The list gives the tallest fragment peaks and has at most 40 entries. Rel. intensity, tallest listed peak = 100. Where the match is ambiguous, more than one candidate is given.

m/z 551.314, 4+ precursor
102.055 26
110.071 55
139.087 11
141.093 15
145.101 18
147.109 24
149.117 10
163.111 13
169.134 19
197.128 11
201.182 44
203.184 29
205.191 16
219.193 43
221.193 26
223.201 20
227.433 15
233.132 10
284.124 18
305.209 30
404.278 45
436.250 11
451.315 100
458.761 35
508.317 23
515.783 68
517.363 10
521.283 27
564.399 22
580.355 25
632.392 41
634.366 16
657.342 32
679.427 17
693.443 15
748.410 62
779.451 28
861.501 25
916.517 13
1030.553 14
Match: [+304.2054]-VIDFHNPADPVEIK[+304.2054] 99%
Mods: an iTRAQ 8-plex tag on the N-terminus and an iTRAQ 8-plex tag on K14
Formula: C87[13C]14H160N24[15N]2O28
Monoisotopic mass: 2201.2306 Da
Matched intensity: 54%
Backbone bonds with an ion: 10 of 13
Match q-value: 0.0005
Termini: one end was not made by the enzyme
Stretches of unproven order: P7-D9, P10-V11
Fragment annotation:
  102.06 E immonium
  110.07 H immonium
  169.13 internal PV-CO
  197.13 internal PV
  284.12 internal PAD
  305.21 cleaved tag
  404.28 b1
  451.32 y1
  458.76 b5 2+
  515.78 b6 2+
  517.36 b2
  564.40 y2
  632.39 b3
  657.34 b9 2+
  693.44 y3
  779.45 b4
  916.52 b5
  1030.55 b6

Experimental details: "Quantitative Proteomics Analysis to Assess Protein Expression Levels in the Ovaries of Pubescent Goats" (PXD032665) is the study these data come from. The material is from Capra hircus. Cleaved with trypsin. The measurements were made on Q Exactive HF.